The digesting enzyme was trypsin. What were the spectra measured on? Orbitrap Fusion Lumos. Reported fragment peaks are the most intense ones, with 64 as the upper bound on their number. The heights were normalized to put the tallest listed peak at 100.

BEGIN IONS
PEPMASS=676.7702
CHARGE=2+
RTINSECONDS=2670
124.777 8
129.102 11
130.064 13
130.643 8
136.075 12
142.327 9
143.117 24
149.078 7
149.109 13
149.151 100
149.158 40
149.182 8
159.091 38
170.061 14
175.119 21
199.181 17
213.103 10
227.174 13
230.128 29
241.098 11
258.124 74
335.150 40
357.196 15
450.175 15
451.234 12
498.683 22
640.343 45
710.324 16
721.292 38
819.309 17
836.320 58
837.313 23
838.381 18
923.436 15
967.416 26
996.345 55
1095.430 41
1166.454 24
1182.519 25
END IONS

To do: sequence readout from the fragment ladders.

The uncharged mass of the precursor at m/z 676.7702 (2+) is 1351.526 Da.

The y-ion series, read from the C-terminus, with a start of 19.018 (water plus a proton):
y1 175.119: +156.101 = R
y2 335.150: +160.031 = C(+57.02)
y3 450.175: +115.025 = D
y 721.292: +271.117 = a gap that may be D + R (this step gives no order)
y 836.320: +115.028 = possibly D
y 996.345: +160.025 = C(+57.02)
y 1095.430: +99.085 = V
y 1166.454: +71.024 = A
Beyond the last y ion, up to the whole peptide (MH+): 186.08 = W

b-ion series, N-terminus onward, starting at 1.007 (a proton):
b2 258.124: +257.117 = a gap that may be A + W, or E + Q (this step gives no order)
b3 357.196: +99.072 = V

Sequence with mass gaps: WAVC(+57.02)[gap 115.028][gap 271.117]DC(+57.02)R.

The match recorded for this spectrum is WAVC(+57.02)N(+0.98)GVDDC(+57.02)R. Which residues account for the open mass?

- N(+0.98): calculated 115.027, observed 115.028
- GVD: calculated 271.117, observed 271.117
Total: 1351.529 Da calculated, 1351.526 Da from the precursor.

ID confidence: 0.99
Explained peaks: 159.091 (imm W), 175.119 (y1), 230.128 (a2), 258.124 (b2), 335.150 (y2), 357.196 (b3), 450.175 (y3), 498.683 (y8^2+), 721.292 (y6), 836.320 (y7), 996.345 (y8), 1095.430 (y9), 1166.454 (y10)